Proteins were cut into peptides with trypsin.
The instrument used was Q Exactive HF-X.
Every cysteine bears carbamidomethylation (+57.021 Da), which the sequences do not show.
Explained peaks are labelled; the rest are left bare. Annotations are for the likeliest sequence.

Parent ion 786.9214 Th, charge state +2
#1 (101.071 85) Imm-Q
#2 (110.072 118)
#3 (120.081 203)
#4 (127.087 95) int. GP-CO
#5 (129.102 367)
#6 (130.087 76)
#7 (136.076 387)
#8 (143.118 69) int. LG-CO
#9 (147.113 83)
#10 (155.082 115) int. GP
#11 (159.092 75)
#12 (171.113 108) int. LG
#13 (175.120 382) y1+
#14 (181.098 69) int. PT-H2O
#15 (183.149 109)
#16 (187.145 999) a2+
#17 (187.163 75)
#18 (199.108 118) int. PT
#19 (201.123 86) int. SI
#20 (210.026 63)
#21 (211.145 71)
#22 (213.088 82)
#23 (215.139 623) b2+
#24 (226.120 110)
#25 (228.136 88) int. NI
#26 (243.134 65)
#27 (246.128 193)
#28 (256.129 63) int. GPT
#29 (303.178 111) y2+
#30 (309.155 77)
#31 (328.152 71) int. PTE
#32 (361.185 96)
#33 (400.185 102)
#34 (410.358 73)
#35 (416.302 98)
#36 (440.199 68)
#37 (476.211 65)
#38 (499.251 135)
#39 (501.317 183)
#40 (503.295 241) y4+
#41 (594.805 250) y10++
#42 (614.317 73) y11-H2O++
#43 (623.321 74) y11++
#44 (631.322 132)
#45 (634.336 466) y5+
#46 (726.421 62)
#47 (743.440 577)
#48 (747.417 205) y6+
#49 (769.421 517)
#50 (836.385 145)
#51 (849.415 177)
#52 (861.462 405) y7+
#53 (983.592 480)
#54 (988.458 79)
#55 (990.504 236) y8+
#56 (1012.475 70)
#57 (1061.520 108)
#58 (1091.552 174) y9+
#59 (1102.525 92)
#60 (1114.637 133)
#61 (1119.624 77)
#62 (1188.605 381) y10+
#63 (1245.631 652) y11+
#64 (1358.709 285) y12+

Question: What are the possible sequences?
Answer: TILGPTENIMSIQR, probability 99%